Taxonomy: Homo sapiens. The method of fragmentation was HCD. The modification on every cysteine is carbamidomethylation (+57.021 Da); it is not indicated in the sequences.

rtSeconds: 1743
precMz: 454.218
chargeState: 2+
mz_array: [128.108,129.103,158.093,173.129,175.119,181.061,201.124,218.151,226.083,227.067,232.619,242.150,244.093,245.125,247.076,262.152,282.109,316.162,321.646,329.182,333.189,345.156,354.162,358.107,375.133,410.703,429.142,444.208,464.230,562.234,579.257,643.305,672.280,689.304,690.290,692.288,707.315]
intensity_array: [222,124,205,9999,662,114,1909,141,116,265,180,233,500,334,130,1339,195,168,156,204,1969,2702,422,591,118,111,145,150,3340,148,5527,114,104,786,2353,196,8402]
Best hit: SLQDMASR (prob. 99%)
PTMs: none
Monoisotopic mass: 906.4229 Da
Protein match: COP9 signalosome complex subunit 3 (COPS3, Q9UNS2)
Neutral mass: 906.421 Da
Stretches of unproven order: none
Fragment ions: y1-NH3 (158.093), a2 (173.129), y1 (175.119), b2 (201.124), y4++ (232.619), LQ internal (242.150), QD internal (244.093), y2-NH3 (245.125), DM internal (247.076), y2 (262.152), y3-NH3 (316.162), b3 (329.182), y3 (333.189), y6-H2O++ (345.156), y6++ (354.162), QDM internal (375.133), y7++ (410.703), b4 (444.208), y4 (464.230), y5-NH3 (562.234), y5 (579.257), y6-H2O (689.304), y6-NH3 (690.290), y6 (707.315)